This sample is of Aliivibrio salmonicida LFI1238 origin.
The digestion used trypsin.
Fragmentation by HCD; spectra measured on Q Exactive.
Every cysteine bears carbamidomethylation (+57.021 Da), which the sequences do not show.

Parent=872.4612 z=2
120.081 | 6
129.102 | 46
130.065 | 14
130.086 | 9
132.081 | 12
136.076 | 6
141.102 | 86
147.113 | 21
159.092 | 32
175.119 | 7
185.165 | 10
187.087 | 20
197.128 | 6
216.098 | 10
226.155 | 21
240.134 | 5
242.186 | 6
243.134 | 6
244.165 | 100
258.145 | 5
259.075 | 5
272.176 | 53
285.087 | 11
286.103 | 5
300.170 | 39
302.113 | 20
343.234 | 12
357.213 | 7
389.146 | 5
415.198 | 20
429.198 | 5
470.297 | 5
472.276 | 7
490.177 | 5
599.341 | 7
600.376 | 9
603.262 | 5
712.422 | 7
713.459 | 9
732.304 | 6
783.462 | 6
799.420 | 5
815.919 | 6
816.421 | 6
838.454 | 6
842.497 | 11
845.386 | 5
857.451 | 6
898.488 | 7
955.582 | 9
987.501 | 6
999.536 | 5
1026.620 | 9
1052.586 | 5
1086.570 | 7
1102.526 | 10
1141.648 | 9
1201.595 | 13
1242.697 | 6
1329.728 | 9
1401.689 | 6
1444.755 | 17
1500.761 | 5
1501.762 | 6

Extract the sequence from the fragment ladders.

The precursor m/z of 872.4612 at charge 2+ translates to a neutral mass of 1742.908 Da.

y ladder from the C-terminus, baseline water + proton = 19.018:
y1 147.113: +128.095 = K
y2 244.165: +97.052 = P
y3 343.234: +99.069 = V
y4 472.276: +129.042 = E
y5 600.376: +128.100 = K
y6 713.459: +113.083 = L/I
y7 842.497: +129.038 = E
y8 955.582: +113.085 = L/I
y9 1026.620: +71.038 = A
y10 1141.648: +115.028 = D
y11 1242.697: +101.049 = T
y12 1329.728: +87.031 = S
y13 1444.755: +115.027 = D
Final y -> MH+: 299.16 = maybe L/I + W; order not shown

With a proton (1.007) as the starting point, the b ladder from the N-terminus reads:
b2 300.170: +299.163 = maybe L/I + W; order not shown
b3 415.198: +115.028 = D
b? 1401.689: +986.491 = an unassigned stretch
b? 1500.761: +99.072 = V
Remainder from the last b ion to MH+ minus water: 225.14 = maybe K + P; order not shown

What the steps support is [299.163 Da]DSTDALELKEVPK; they leave the rest open. Each L may be isoleucine.

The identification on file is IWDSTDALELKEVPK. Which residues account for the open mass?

299.163 Da is IW, whose residues add up to 299.163.
The peptide's calculated mass is 1742.909 Da.

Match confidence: almost certain, 99%
Ion assignments: 147.113: y1, 244.165: y2, 343.234: y3, 472.276: y4, 600.376: y5, 713.459: y6, 842.497: y7, 955.582: y8, 1026.620: y9, 1141.648: y10, 1242.697: y11, 1329.728: y12, 1444.755: y13, 815.919: y14²⁺, 300.170: b2, 415.198: b3, 1401.689: b12, 1500.761: b13, 129.102: y1-H2O, 130.086: y1-NH3, 226.155: y2-H2O, 272.176: a2, 197.128: int. VP, 240.134: int. KE-H2O, 242.186: int. LK, 243.134: int. LE, 258.145: int. KE, 302.113: int. WD, 357.213: int. KEV, 389.146: int. WDS, 429.198: int. DALE, 470.297: int. LKEV, 159.092: immonium W, 816.421: y14²⁺ isotope, 1501.762: b13 isotope